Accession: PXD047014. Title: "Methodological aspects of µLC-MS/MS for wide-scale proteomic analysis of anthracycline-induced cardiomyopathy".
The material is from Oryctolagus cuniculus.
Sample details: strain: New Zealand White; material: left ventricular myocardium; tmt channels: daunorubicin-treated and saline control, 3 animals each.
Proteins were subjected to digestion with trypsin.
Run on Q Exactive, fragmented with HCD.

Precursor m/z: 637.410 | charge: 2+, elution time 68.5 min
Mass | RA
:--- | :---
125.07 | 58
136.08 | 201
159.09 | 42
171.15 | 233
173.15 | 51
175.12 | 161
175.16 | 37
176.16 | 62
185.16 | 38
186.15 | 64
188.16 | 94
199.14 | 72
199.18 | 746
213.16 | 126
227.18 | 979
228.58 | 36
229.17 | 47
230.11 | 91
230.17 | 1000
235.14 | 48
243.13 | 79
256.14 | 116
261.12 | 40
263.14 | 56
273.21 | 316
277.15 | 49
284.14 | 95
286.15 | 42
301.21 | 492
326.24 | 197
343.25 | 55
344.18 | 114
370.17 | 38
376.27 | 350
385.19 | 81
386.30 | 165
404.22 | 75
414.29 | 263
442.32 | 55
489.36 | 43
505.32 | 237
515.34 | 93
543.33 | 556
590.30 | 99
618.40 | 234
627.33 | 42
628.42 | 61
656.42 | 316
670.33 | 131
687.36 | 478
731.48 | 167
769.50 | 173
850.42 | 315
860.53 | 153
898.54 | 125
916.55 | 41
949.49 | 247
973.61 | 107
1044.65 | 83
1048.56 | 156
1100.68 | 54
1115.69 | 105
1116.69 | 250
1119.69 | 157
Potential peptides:
  [TMT6plex]-ALELLEK[TMT6plex] | 50%
  [TMT6plex]-AIELLEK[TMT6plex] | 50%
These differ only by I and L, which have the same mass.
Measured neutral mass: 1272.805 Da
Assignments (top candidate):
  230.17 whole tag
  543.33 b_3
  301.21 b_1
  376.27 y_1
  656.42 b_4
  273.21 a_1
  414.29 b_2
  505.32 y_2
  618.40 y_3
  769.50 b_5
  731.48 y_4
  386.30 a_2
  860.53 y_5
  898.54 b_6
  973.61 y_6
  515.34 a_3
  628.42 a_4